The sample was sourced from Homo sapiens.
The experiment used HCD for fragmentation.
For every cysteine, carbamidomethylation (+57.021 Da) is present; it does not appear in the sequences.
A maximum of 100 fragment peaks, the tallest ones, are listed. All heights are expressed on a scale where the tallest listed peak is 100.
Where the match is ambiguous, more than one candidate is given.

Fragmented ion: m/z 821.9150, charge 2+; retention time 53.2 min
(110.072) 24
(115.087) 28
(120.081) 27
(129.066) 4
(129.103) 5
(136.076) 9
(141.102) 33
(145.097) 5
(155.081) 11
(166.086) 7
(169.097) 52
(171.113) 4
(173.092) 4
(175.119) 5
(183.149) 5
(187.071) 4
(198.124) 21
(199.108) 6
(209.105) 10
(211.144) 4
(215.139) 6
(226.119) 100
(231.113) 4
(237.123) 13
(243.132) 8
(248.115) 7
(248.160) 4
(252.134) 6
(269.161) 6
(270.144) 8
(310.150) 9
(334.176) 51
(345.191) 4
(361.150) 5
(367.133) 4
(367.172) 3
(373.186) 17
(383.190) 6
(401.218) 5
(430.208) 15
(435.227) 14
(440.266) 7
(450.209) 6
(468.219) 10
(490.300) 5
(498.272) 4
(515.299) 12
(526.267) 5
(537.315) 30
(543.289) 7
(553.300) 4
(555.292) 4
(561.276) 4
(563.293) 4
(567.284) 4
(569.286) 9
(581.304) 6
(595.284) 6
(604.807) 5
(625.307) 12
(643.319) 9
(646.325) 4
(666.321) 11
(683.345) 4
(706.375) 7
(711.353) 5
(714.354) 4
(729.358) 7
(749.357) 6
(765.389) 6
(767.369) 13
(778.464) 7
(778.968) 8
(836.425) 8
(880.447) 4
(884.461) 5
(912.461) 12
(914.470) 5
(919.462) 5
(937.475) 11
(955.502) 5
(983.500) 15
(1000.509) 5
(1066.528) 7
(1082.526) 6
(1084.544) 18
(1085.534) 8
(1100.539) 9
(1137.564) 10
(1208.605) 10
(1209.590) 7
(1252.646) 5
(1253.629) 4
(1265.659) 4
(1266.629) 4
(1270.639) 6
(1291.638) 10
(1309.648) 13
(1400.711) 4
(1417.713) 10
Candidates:
  PQFGLGELSAHATPAF - 99%
Elemental formula: C76H111N19O22; Share of listed intensity explained: 62%; Protein: Collagen alpha-2(VIII) chain (COL8A2, P25067); Precursor neutral mass: 1641.815 Da
Peak identities:
166.086	y1+ +F
237.123	y2+ +A
334.176	y3+ +P
435.227	y4+ +T
643.319	y6+ +HA
714.354	y7+ +A
914.470	y9+ +LS
1100.539	y11+ +GE
1270.639	y13+ +GL
1417.713	y14+ +F
226.119	b2+ +PQ
373.186	b3+ +F
430.208	b4+ +G
543.289	b5+ +L
729.358	b7+ +GE
1000.509	b10+ +LSA
1137.564	b11+ +H
569.286	b11++
1208.605	b12+ +A
604.807	b12++
1309.648	b13+ +T
625.307	y6-H2O+
1082.526	y11-H2O+
1252.646	y13-H2O+
526.267	b5-NH3+
711.353	b7-H2O+
1291.638	b13-H2O+
646.325	b13-H2O++
198.124	a2+
345.191	a3+
515.299	a5+
141.102	internal-PA-CO
145.097	internal-AT-CO
155.081	internal-AT-H2O
169.097	internal-PA
171.113	internal-GL
173.092	internal-AT
187.071	internal-GE
199.108	internal-TP
215.139	internal-EL-CO
243.132	internal-EL
252.134	internal-ATP-H2O
270.144	internal-ATP
310.150	internal-HAT
367.172	internal-SAHA
110.072	Imm-H
120.081	Imm-F